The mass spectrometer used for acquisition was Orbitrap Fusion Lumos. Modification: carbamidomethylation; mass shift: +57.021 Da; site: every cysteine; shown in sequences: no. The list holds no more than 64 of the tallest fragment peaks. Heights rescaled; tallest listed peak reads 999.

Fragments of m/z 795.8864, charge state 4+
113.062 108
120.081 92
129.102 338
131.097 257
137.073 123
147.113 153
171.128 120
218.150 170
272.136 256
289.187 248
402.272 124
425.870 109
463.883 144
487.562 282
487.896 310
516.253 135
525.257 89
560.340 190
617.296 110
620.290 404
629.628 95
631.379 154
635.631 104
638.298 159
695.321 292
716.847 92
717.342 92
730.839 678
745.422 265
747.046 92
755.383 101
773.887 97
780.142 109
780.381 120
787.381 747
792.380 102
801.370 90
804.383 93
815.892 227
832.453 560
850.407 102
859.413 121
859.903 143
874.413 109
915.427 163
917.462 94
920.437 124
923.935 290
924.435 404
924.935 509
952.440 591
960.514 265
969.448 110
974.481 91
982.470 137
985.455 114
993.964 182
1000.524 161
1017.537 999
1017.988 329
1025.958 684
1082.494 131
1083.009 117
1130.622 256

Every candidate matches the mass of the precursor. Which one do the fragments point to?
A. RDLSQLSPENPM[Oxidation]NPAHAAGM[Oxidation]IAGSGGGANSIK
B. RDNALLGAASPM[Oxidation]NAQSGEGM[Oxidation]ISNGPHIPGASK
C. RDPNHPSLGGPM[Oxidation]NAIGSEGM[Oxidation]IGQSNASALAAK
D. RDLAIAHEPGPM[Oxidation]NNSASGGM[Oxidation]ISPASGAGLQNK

Select C (RDPNHPSLGGPM[Oxidation]NAIGSEGM[Oxidation]IGQSNASALAAK).

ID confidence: high
Annotation: {"129.102": "y1-H2O", "147.113": "y1", "218.150": "y2", "272.136": "b2", "289.187": "y3", "402.272": "y4", "425.870": "b12³⁺", "463.883": "b13³⁺", "487.562": "b14³⁺", "487.896": "b14³⁺ M+1", "516.253": "b10²⁺", "525.257": "b15³⁺", "560.340": "y6", "620.290": "b5", "631.379": "y7", "638.298": "b12²⁺", "695.321": "b13²⁺", "717.342": "b6", "730.839": "b14²⁺", "745.422": "y8", "787.381": "b15²⁺", "804.383": "b7", "815.892": "b16²⁺", "832.453": "y9", "850.407": "b17-H2O²⁺", "859.413": "b17²⁺", "859.903": "b17²⁺ M+1", "917.462": "b8", "923.935": "b18²⁺", "924.435": "b18²⁺ M+1", "924.935": "b18²⁺ M+2", "952.440": "b19²⁺", "960.514": "y10", "974.481": "b9", "1017.537": "y11", "1017.988": "y21-H2O²⁺", "1025.958": "b20²⁺", "1082.494": "b21²⁺", "1083.009": "b21²⁺ M+1", "1130.622": "y12"}